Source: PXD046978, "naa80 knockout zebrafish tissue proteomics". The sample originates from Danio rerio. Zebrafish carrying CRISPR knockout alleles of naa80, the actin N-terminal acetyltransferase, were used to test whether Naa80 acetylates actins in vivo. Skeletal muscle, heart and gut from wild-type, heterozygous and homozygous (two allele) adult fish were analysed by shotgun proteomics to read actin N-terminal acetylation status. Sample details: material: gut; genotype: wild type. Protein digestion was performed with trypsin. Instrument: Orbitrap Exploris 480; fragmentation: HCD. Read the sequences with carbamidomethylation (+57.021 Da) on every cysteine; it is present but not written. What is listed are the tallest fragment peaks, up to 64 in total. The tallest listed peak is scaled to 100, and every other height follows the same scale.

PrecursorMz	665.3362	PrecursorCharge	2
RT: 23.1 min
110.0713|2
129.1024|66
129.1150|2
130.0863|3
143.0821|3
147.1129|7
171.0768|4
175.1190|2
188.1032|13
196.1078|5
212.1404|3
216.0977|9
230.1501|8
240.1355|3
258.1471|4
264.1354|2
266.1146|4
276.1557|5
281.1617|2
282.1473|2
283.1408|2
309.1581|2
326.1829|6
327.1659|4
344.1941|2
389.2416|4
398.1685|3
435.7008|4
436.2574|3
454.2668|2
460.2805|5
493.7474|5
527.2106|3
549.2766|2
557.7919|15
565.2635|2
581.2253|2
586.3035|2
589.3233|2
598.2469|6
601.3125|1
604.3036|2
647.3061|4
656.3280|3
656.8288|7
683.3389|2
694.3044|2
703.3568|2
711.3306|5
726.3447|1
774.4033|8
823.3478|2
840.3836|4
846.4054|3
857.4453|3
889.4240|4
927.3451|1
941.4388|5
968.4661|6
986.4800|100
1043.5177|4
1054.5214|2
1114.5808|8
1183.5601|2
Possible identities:
1. NTKPDANEALEK - 99%
Error: +0.5 ppm | Share of listed intensity explained: 80% | Stretches of unproven order: N1-T2
Marked peaks: 129.1024 -> y1-H2O, 130.0863 -> y1-NH3, 147.1129 -> y1, 188.1032 -> a2, 212.1404 -> internal-TK-H2O, 216.0977 -> b2, 230.1501 -> internal-TK, 258.1471 -> y2-H2O, 276.1557 -> y2, 326.1829 -> b3-H2O, 327.1659 -> b3-NH3, 344.1941 -> b3, 389.2416 -> y3, 398.1685 -> internal-PDAN, 435.7008 -> b8++, 460.2805 -> y4, 493.7474 -> y9++, 527.2106 -> internal-PDANE, 549.2766 -> y10-NH3++, 557.7919 -> y10++, 589.3233 -> y5, 598.2469 -> internal-PDANEA, 656.3280 -> parent-H2O++, 656.8288 -> parent-NH3++, 703.3568 -> y6, 774.4033 -> y7, 889.4240 -> y8, 941.4388 -> b9, 968.4661 -> y9-H2O, 986.4800 -> y9, 1054.5214 -> b10, 1114.5808 -> y10, 1183.5601 -> b11